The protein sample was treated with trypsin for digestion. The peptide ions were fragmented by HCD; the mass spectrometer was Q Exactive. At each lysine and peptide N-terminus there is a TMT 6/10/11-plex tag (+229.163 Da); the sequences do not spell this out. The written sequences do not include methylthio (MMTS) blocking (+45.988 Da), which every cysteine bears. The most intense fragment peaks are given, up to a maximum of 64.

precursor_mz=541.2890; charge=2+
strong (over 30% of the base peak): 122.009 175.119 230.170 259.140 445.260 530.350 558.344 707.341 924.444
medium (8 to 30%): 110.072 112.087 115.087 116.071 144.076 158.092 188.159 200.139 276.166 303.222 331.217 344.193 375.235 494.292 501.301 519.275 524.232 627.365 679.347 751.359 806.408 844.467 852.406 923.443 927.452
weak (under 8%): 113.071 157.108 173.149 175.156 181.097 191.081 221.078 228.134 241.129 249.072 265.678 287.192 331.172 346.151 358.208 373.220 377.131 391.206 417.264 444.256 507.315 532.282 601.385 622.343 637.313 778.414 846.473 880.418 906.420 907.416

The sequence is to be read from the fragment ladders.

Given a precursor m/z of 541.2890 and a charge of 2+, the neutral mass equals 1080.563 Da.

y series, reading in from the C-terminus, initial value water plus a proton (19.018):
y1 175.119: +156.101 = R
y2 276.166: +101.047 = T
y3 375.235: +99.069 = V
y4 524.232: +148.997 = C(+45.99)
y5 637.313: +113.081 = L/I
y6 751.359: +114.046 = N
From the last y ion to the whole peptide (MH+): 330.21 = T with the terminal +229.16

b series (read from the N-terminus; start 1.007, a proton):
b1 331.217: +330.210 = T with the terminal +229.16
b2 445.260: +114.043 = N
b3 558.344: +113.084 = L/I
b4 707.341: +148.997 = C(+45.99)
b5 806.408: +99.067 = V
Step from the last b ion to MH+ less water: 257.15 = a gap (could be R + T, in either order)

For the matched peptide, TNICVTR, the calculated mass is 1080.562 Da. The masses do not tell L from I, so that choice is not read from the ladders.

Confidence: firm
Matched peaks:
y1 175.119
y2 276.166
y3 375.235
y4 524.232
y5 637.313
y6 751.359
b1 331.217
b2 445.260
b3 558.344
b4 707.341
b5 806.408
y1-H2O 157.108
y1-NH3 158.092
y2-NH3 259.140
y3-NH3 358.208
a1 303.222
a2 417.264
a3 530.350
a4 679.347
a5 778.414
precursor-H2O^2 532.282
internal NI-CO 200.139
internal CV-CO 221.078
internal NI 228.134
internal CV 249.072
internal NIC 377.131
immonium R-NH3 112.087
whole tag 230.170